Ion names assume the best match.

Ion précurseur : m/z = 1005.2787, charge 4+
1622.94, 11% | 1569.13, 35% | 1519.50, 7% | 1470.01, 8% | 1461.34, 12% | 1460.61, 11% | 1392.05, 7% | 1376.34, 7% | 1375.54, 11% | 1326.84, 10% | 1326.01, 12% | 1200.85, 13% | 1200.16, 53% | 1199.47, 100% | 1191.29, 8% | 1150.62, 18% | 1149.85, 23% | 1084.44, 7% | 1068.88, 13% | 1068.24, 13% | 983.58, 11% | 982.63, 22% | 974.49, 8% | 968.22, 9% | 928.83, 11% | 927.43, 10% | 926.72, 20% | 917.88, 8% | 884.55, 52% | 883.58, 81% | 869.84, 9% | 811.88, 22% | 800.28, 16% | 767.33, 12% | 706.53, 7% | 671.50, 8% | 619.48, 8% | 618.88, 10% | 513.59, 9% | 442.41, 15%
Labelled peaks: y6^2+ = 442.41, b6^2+ or y2 = 513.59, b8^2+ = 618.88, y4 = 671.50, y14^2+ = 811.88, b13^2+ = 869.84, y6 = 883.58, y6 13C = 884.55, b14^2+ = 926.72, y7 = 982.63, y7 13C = 983.58, b17^2+ = 1068.24, y19^2+ = 1084.44, b18^2+ = 1149.85, b19^2+ = 1199.47, b22^2+ = 1326.01, b23^2+ = 1375.54, y25^2+ = 1392.05, b25-H2O^2+ or b25-NH3^2+ = 1460.61
Possible peptides:
#1 (tmt)-RPHDYQPLPGMSENPSVYVPGVVSTVVPDSAHK(tmt) (0.90)
Monoisotopic mass: 4017.0824 Da | Precursor error: +0.8 ppm | Backbone bonds with an ion: 11 of 32 | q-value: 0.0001 | From protein: Splicing factor U2AF 65 kDa subunit (U2AF2, P26368) | Residues: 228-260 | Species: Homo sapiens | Measured neutral mass: 4017.086 Da | Order not shown by the fragments: R1-L8, P9-E13, P15-V17, P20-V22, S24-V26, P28-D29, S30-K33

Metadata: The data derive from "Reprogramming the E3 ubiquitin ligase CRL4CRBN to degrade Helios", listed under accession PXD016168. Organism of origin: Homo sapiens. Proteins were digested with trypsin. Tandem mass spectra were obtained on Orbitrap Fusion Lumos by means of CID fragmentation. Expect fragment mass errors of up to 0.5 m/z.